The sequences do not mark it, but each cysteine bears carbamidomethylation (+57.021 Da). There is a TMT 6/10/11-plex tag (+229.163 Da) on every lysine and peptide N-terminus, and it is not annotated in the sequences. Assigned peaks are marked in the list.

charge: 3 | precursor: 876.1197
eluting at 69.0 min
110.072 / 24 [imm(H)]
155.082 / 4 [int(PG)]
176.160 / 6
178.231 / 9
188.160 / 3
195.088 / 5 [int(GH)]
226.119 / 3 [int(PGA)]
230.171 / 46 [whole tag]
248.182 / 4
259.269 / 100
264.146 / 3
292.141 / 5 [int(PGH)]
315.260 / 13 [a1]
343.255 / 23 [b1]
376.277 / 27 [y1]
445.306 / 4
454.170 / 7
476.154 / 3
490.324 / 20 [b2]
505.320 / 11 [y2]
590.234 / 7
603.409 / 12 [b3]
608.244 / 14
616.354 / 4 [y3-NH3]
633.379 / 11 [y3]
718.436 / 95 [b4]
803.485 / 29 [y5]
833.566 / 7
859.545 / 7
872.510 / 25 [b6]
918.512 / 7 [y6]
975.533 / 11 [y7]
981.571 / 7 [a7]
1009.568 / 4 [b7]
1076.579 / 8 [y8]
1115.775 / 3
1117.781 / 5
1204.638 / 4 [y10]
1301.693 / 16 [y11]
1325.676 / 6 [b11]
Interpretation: IFIDPGHGGSDPGATGN(+0.98)GLQEK
Assignment confidence: 99%
Monoisotopic mass: 2625.3440 Da; Intensity explained: 69%; Cleavages seen: 15 of 21; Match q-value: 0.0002; Protein's organism: Bacillus subtilis; Order not fixed by the main ion series: P5-G6, G8-D11, G13-A14, G18-L19

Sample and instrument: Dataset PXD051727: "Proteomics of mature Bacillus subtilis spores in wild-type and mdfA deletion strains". Derived from Bacillus subtilis PY79. Sample details: strain: PY79; material: mature spores; extract: high pH reversed-phase peptide fraction; fraction: 3. Enzymatic digestion was performed using trypsin. Measurements were performed with Orbitrap Fusion as the instrument.